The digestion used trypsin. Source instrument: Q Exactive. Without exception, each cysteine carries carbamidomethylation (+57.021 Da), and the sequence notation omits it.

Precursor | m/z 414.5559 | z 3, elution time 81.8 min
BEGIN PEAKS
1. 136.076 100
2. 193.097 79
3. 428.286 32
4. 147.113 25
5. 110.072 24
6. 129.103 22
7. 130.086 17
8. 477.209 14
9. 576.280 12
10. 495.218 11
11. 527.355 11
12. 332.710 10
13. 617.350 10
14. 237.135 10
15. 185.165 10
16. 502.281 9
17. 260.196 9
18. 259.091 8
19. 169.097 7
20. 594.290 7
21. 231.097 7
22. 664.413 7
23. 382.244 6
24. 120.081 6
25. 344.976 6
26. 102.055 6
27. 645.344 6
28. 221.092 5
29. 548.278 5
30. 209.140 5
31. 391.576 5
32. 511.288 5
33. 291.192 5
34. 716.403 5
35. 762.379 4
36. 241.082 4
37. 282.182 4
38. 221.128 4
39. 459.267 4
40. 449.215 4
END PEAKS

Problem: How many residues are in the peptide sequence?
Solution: Number of residues: 11.

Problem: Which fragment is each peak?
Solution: 147.113 = y1+ +K, 260.196 = y2+ +L, 428.286 = y4+ +PA, 527.355 = y5+ +V, 664.413 = y6+ +H, 332.710 = y6++, 382.244 = y7++ +V, 511.288 = y9++ +EE, 221.092 = b2+ +GY, 548.278 = b10++, 129.103 = y1-H2O+, 130.086 = y1-NH3+, 502.281 = y9-H2O++, 193.097 = a2+, 169.097 = int. PA, 209.140 = int. VH-CO, 231.097 = int. EE-CO, 237.135 = int. VH, 241.082 = int. EE-H2O, 259.091 = int. EE, 282.182 = int. PAL, 495.218 = int. EEVH, 102.055 = Imm-E, 110.072 = Imm-H, 136.076 = Imm-Y

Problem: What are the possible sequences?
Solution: GYEEVHVPALK
Probability correct: 99%
Competing matches: none

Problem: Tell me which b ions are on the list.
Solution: b2 and b10.

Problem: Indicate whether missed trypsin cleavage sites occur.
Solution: None present.

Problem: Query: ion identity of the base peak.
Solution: m/z 136.076 is labelled Imm-Y, which refers to the immonium ion of tyrosine.

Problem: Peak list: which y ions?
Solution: y1, y2, y4, y5, y6, y7 and y9.